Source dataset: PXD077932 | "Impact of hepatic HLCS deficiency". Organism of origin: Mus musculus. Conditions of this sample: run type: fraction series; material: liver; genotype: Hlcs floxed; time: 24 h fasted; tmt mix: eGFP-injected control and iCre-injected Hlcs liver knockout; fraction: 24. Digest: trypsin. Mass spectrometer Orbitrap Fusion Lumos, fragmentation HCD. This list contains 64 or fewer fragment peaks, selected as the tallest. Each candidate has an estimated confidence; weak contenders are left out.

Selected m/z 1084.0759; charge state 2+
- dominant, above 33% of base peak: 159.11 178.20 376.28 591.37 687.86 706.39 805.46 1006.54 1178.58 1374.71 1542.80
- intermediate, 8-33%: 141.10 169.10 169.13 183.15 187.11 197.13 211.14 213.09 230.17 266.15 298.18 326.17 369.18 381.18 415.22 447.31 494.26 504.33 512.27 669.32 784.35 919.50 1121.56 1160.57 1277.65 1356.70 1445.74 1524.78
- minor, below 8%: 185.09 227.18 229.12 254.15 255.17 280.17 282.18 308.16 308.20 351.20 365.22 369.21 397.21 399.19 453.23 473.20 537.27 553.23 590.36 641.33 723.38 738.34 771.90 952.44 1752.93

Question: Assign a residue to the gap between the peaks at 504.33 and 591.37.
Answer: With a residue mass of 87.03, serine (S) matches the gap of 87.04.

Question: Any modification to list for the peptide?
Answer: Yes. On the peptide: a TMT 6/10/11-plex tag on K20.

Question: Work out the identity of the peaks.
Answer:
a2	159.11
b2-18	169.10
internal-PV-28	169.13
internal-PI-28	183.15
internal-DP-28	185.09
b2	187.11
internal-PV	197.13
internal-PI	211.14
internal-DP	213.09
internal-ID	229.12
intact tag	230.17
internal-PVG	254.15
internal-PAP	266.15
b3-18	282.18
internal-PIP	308.20
internal-IDP	326.17
internal-PAPV	365.22
internal-PVGD	369.18
y1	376.28
b4-18	397.21
b4	415.22
y2	447.31
b5-18	494.26
y3	504.33
b5	512.27
internal-PAPVGD	537.27
y4	591.37
y12^2+	687.86
y5	706.39
y13^2+	723.38
y14^2+	771.90
y6	805.46
y7	919.50
y8	1006.54
y9	1121.56
y10-18	1160.57
y10	1178.58
y11	1277.65
y12-18	1356.70
y12	1374.71
y13	1445.74
y14-18	1524.78
y14	1542.80
y16	1752.93

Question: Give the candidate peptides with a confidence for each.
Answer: SVIDPIPAPVGDSNVDSGAK(tmt)
Est. probability: 0.99

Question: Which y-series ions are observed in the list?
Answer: y1, y2, y3, y4, y5, y6, y7, y8, y9, y10, y11, y12, y13, y14 and y16.

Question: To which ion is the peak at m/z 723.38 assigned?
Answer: Peak at m/z 723.38, assigned y13^2+: the last 13 residues (APVGDSNVDSGAK), charge 2+.

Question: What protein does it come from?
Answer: Serine/threonine-protein kinase PAK 2 (Pak2, Q8CIN4), residues 197 to 216.